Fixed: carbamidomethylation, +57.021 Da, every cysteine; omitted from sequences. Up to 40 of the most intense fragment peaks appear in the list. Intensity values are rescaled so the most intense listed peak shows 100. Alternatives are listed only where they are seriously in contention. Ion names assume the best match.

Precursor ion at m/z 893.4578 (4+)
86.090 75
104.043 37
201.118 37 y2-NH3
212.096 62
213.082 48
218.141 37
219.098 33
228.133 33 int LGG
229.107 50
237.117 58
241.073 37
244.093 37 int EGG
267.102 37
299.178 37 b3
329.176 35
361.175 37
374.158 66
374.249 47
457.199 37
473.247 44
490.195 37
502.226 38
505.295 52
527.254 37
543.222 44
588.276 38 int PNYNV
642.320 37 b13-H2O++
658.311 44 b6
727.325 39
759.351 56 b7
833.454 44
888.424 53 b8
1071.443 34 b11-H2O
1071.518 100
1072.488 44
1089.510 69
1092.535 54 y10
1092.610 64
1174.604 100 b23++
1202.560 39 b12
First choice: AARPMMTEGGSIVTLTYLGGELVMPNYNVMGVAK 60%

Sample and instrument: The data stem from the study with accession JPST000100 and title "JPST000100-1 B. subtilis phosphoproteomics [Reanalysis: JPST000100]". Material from Bacillus subtilis was analysed. Sample details: extract: phosphopeptide enrichment. The enzyme used for digestion was trypsin. Data acquired on TripleTOF 5600.